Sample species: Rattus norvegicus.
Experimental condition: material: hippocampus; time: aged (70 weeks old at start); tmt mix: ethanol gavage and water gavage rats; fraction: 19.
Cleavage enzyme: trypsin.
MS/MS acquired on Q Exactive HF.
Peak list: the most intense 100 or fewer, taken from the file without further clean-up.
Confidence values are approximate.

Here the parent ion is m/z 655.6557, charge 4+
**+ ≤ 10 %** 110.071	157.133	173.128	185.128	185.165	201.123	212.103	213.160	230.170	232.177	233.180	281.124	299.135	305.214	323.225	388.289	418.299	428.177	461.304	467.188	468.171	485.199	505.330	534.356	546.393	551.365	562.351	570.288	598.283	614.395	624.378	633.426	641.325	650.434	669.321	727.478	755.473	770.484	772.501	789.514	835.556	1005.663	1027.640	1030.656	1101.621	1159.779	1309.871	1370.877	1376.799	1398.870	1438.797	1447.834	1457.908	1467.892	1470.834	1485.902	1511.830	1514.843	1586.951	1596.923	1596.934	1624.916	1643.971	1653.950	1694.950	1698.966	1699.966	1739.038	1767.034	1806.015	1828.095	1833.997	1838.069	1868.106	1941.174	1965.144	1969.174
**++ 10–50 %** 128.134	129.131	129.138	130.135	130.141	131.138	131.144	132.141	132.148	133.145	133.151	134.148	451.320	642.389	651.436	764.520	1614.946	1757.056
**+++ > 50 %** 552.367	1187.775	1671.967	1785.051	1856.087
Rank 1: (tmtpro)-LSHLK(tmtpro)PNSEGLAIVTK(tmtpro), probability 99%
Mods: a TMTpro tag on the N-terminus, a TMTpro tag on K5 and a TMTpro tag on K16 | Elemental formula: C100[13C]21H206N24[15N]6O32 | Calculated mass: 2618.5941 Da | Error: -0.2 ppm | Matched intensity: 89% | Backbone bonds with an ion: 14 of 15 | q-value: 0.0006 | From protein: Ro60, Y RNA binding protein (Ro60, A0ABK0LK12) | Order taken from the database: P6-N7
Fragment matches: 451.320: y_1, 552.367: y_2, 651.436: y_3, 764.520: y_4, 835.556: y_5, 1005.663: y_7, 418.299: b_1, 505.330: b_2, 642.389: b_3, 755.473: b_4, 1187.775: b_5, 1398.870: b_7, 1485.902: b_8, 1614.946: b_9, 1671.967: b_10, 1785.051: b_11, 1856.087: b_12, 1969.174: b_13, 534.356: y_2-H2O, 633.426: y_3-H2O, 624.378: b_3-H2O, 1467.892: b_8-H2O, 1596.934: b_9-H2O, 1653.950: b_10-H2O, 1767.034: b_11-H2O, 1838.069: b_12-H2O, 614.395: a_3, 727.478: a_4, 1159.779: a_5, 1370.877: a_7, 1457.908: a_8, 1586.951: a_9, 1643.971: a_10, 1757.056: a_11, 1828.095: a_12, 1941.174: a_13, 157.133: internal LA-CO, 173.128: internal VT-CO, 185.128: internal LA, 185.165: internal IV-CO, 201.123: internal VT, 212.103: internal PN, 213.160: internal IV, 281.124: internal PNS-H2O, 299.135: internal PNS, 428.177: internal PNSE, 485.199: internal PNSEG, 546.393: internal LK(tmtpro), 598.283: internal PNSEGL, 770.484: internal SHLK(tmtpro), 110.071: imm. H, 305.214: tag ion, 128.134: reporter ion, 129.131: reporter ion, 129.138: reporter ion, 130.135: reporter ion, 130.141: reporter ion, 131.138: reporter ion, 131.144: reporter ion, 132.141: reporter ion, 132.148: reporter ion, 133.145: reporter ion, 133.151: reporter ion, 134.148: reporter ion